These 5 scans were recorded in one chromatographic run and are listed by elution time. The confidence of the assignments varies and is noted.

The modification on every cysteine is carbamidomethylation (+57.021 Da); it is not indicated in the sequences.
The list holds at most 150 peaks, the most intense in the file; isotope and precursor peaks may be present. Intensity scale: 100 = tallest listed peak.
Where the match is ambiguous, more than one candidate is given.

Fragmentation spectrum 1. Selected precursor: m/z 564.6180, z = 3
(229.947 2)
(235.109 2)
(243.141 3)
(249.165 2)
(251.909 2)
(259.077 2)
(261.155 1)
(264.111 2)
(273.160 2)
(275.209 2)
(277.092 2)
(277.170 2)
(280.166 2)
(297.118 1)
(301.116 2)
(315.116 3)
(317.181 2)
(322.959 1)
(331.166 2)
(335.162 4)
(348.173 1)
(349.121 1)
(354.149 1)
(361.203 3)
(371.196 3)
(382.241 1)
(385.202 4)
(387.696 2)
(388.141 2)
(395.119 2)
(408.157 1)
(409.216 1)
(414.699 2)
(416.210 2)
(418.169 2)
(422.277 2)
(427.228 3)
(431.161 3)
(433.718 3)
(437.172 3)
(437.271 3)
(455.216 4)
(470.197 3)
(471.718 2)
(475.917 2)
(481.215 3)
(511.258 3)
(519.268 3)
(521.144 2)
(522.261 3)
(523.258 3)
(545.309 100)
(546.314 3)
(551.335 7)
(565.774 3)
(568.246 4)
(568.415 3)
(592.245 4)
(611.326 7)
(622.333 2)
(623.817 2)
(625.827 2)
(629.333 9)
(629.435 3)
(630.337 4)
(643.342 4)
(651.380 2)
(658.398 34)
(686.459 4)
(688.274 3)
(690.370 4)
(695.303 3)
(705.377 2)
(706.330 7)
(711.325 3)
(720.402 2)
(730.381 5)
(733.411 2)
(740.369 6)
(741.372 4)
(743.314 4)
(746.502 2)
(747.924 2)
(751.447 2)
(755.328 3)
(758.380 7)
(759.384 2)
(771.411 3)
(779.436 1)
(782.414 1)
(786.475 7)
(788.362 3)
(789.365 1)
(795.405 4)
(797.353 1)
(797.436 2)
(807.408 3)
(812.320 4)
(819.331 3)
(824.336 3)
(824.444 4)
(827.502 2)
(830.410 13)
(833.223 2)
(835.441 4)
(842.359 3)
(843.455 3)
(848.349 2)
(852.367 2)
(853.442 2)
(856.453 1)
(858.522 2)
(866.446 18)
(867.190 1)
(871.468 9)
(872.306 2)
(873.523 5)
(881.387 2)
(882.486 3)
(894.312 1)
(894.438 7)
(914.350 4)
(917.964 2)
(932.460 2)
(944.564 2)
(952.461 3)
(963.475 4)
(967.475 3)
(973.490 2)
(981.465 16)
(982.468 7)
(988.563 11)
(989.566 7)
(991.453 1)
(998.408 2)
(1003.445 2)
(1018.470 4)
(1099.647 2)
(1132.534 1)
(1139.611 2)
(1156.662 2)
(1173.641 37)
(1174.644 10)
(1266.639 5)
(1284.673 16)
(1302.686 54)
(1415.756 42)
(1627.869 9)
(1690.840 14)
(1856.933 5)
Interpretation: EM(ox)LEGQDSKLPSSVR [0.99]
Calculated monoisotopic mass: 1690.8196 Da; Share of listed intensity explained: 47%; Cleavages seen: 8 of 14; Organism: Mus musculus; Order taken from the database: E1-M2, G5-Q6, P11-R15
Ion assignments: b2-H2O at 259.077 | y5^2 at 273.160 | b2 at 277.092 | int. GQD at 301.116 | int. DSK at 331.166 | int. PSSV at 371.196 | y8^2 at 437.271 | b4-CH4SO at 455.216 | y5 at 545.309 | y5 13C at 546.314 | y12-NH3^2 at 643.342 | y6 at 658.398 | b7-CH4SO at 755.328 | y7 at 786.475 | b7 at 819.331 | b8-CH4SO at 842.359 | y8 at 873.523 | y9 at 988.563 | y9 13C at 989.566 | y11 at 1173.641 | y11 13C at 1174.644 | y12-H2O at 1284.673 | y12 at 1302.686 | y13 at 1415.756

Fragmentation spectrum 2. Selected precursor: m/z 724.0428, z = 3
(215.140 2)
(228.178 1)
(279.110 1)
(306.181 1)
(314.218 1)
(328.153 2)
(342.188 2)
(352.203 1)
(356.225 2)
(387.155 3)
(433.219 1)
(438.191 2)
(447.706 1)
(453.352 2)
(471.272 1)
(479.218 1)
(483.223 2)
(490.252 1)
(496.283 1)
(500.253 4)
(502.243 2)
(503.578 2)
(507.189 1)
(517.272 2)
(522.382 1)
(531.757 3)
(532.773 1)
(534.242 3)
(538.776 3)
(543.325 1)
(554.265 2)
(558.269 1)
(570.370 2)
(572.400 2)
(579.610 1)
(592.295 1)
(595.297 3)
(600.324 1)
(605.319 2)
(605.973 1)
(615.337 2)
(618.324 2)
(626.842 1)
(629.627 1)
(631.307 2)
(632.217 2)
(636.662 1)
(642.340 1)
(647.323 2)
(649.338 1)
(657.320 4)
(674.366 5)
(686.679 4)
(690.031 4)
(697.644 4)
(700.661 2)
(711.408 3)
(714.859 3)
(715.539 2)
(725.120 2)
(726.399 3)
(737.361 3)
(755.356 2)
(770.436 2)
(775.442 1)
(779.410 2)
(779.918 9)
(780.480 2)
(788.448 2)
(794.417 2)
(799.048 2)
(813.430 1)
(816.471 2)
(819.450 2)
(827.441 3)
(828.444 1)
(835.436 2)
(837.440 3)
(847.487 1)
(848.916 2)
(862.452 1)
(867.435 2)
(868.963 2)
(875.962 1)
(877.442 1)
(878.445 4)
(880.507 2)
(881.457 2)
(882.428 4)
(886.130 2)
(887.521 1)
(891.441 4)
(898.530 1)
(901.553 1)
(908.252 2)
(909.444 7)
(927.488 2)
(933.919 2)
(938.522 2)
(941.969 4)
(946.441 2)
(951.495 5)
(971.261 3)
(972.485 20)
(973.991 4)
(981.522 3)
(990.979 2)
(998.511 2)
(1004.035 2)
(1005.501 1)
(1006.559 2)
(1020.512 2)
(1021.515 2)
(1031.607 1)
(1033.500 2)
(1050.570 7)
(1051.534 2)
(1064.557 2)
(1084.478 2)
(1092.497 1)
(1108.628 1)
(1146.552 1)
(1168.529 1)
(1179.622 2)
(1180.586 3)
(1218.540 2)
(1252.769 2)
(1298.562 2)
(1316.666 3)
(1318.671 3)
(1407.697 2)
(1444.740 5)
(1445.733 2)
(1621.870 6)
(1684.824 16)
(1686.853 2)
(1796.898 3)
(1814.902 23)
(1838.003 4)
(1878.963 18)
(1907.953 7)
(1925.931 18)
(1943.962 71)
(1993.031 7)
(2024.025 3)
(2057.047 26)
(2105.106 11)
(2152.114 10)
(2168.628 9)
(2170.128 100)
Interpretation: LLEEQLQHEVASKM(ox)EELK [0.99]
Calculated monoisotopic mass: 2169.0987 Da; Share of listed intensity explained: 45%; Cleavages seen: 9 of 17; Organism: Mus musculus; Order taken from the database: E4-Q5, H8-E9, A11-L17
Ion assignments: b3 at 356.225 | int. EEQ at 387.155 | y9-NH3^2 at 517.272 | y13^2 at 779.410 | b7-NH3 at 837.440 | y7-H2O at 862.452 | y8 at 951.495 | y16^2 at 972.485 | y17-NH3^2 at 1020.512 | y9 at 1050.570 | y11 at 1316.666 | y12 at 1444.740 | y12 13C at 1445.733 | y14-CH4SO at 1621.870 | y15-H2O at 1796.898 | y15 at 1814.902 | y16 at 1943.962 | b17 at 2024.025 | y17 at 2057.047 | precursor at 2170.128

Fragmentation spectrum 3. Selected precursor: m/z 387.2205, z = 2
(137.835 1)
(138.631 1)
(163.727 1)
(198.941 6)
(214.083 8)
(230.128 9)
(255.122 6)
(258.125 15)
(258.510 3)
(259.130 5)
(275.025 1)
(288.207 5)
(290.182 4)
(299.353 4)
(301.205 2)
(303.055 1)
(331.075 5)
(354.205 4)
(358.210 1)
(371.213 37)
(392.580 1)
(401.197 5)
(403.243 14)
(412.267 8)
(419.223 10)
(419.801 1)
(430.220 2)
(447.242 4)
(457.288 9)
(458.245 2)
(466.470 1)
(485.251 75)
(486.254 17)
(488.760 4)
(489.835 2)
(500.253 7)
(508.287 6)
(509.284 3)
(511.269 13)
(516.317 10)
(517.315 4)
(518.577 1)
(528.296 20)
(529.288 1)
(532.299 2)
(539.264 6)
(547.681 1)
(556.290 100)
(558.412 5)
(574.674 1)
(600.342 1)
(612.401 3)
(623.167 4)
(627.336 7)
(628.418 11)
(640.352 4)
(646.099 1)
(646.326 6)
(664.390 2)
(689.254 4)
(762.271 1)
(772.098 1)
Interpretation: AWLQAGK [0.70]
Ion assignments: a2 at 230.128 | b2 at 258.125 | b2 13C at 259.130 | b3 at 371.213 | y5 at 516.317 | b6 at 627.336

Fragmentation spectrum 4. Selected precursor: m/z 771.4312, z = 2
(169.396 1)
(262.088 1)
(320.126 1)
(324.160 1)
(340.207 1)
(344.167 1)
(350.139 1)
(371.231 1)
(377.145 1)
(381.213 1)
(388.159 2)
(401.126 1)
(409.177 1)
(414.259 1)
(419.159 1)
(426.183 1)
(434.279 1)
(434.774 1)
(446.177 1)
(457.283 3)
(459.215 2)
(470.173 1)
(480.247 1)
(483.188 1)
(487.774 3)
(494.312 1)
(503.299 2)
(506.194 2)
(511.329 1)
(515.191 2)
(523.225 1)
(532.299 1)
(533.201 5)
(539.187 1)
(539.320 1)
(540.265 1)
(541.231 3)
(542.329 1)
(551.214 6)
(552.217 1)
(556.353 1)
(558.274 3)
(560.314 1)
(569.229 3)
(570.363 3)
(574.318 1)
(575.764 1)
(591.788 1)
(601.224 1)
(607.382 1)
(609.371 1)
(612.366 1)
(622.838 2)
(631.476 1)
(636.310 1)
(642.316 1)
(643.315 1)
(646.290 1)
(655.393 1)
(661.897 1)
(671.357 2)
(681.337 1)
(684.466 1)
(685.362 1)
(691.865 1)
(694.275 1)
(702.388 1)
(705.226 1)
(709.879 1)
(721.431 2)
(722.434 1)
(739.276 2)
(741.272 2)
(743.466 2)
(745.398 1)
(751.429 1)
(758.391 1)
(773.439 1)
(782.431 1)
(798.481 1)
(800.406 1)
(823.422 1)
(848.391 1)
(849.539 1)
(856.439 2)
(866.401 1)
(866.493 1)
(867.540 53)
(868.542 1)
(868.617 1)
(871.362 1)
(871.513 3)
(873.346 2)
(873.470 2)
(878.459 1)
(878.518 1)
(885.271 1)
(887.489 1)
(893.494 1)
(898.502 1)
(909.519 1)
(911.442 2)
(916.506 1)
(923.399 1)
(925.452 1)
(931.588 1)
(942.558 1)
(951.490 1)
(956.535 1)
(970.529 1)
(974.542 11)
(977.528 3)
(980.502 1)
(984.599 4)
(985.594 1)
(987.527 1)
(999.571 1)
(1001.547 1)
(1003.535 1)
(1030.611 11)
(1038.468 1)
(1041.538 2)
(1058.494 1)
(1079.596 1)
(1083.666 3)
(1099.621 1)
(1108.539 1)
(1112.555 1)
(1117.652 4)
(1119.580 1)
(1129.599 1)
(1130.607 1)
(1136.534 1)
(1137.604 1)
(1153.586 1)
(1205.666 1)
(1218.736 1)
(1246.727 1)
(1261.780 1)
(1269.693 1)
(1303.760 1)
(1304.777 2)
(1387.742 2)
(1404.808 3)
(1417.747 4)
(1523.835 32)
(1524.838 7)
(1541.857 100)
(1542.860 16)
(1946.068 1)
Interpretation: HTGYVIELQNIVR [0.90]
Calculated monoisotopic mass: 1540.8362 Da; Share of listed intensity explained: 34%; Cleavages seen: 8 of 12; Organism: Mus musculus; Order taken from the database: L8-Q9, N10-R13
Ion assignments: b5-H2O at 540.265 | y9^2 at 542.329 | b5 at 558.274 | b6 at 671.357 | b7 at 800.406 | y7 at 871.513 | y8 at 984.599 | y8 13C at 985.594 | b9 at 1041.538 | y9 at 1083.666 | y10 at 1246.727 | y11 at 1303.760 | y12 at 1404.808 | precursor at 1541.857 | precursor 13C at 1542.860

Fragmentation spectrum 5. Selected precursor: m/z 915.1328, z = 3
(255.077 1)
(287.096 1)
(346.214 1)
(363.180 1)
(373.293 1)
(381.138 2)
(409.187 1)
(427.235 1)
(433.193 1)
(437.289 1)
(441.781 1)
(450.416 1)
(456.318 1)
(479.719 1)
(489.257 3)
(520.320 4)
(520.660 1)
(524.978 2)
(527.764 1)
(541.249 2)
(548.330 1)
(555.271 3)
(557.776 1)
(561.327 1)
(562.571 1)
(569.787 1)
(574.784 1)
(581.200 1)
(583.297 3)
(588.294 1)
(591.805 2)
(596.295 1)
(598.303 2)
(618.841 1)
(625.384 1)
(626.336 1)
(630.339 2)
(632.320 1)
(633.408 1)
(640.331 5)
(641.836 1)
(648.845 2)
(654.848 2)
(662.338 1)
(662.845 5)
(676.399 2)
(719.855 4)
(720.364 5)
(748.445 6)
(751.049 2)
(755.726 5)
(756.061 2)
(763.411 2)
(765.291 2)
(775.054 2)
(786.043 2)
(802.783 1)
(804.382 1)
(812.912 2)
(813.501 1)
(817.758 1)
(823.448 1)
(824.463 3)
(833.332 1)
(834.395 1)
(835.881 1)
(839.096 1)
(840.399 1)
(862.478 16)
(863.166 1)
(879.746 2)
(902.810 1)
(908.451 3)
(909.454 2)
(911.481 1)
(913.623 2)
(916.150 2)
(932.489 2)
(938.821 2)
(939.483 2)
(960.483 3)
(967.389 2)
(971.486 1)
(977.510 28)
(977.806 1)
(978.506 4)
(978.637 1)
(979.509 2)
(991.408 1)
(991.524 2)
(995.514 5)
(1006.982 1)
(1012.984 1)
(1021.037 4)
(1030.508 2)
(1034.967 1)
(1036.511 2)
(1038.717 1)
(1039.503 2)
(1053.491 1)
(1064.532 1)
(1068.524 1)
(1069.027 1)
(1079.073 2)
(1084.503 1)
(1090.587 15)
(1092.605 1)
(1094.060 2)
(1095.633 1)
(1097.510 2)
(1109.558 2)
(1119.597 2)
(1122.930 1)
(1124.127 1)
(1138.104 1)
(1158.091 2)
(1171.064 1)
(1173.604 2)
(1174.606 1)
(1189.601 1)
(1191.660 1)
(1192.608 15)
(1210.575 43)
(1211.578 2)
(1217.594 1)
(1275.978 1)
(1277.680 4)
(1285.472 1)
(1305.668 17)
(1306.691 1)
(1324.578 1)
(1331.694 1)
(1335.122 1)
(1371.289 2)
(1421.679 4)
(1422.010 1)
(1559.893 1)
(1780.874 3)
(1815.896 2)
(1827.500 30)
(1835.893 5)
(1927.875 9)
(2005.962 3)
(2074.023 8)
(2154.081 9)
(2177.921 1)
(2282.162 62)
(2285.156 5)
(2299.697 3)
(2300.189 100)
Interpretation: no reliable match

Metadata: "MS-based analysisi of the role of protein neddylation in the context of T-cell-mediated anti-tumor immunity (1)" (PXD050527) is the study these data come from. The sample was prepared from Mus musculus. Enzymatic digestion was performed using trypsin. What were the spectra measured on? timsTOF Pro.